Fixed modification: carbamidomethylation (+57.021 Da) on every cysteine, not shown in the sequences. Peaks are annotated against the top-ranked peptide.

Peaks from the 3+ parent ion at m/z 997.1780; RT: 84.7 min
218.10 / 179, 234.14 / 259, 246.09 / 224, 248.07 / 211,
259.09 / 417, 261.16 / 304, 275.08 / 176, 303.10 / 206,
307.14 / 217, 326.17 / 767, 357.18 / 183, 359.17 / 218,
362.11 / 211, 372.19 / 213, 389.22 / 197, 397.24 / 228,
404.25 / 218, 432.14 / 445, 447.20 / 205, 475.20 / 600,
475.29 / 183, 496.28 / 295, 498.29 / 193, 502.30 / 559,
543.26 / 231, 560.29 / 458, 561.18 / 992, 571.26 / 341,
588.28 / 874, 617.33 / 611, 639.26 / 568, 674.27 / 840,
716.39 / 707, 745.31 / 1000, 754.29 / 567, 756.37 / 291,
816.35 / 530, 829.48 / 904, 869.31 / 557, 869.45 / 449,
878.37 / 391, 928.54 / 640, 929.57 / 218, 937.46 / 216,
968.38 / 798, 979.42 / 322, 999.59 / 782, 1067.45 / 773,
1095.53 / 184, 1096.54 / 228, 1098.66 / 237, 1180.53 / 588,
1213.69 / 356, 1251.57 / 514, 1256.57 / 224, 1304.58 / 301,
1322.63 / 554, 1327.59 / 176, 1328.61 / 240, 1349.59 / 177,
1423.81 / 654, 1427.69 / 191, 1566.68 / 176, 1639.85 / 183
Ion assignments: 261.16 is y2+ +NK, 389.22 is y3+ +Q, 502.30 is y4+ +L, 617.33 is y5+ +D, 716.39 is y6+ +V, 829.48 is y7+ +L, 928.54 is y8+ +V, 999.59 is y9+ +A, 1098.66 is y10+ +V, 1213.69 is y11+ +D, 1423.81 is y13+ +PL, 475.20 is b4+, 588.28 is b5+ +L, 756.37 is b7+ +PA, 869.45 is b8+ +L, 1566.68 is b14+, 372.19 is y3-NH3+, 571.26 is b5-NH3+, 447.20 is a4+, 560.29 is a5+, 326.17 is internal-PLD, 357.18 is internal-DLQ, 362.11 is internal-SCN, 496.28 is internal-PLDVA
Peptide call: LSCNLPALGTCYDTPLDVAVLVDLQNK
Match probability: 99%
Mods: only the fixed ones | Formula: C130H213N33O43S2 | Monoisotopic mass: 2988.4936 Da | Observed mass: 2988.512 Da

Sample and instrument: Peptides were generated by digestion with trypsin. The fragments were produced by HCD.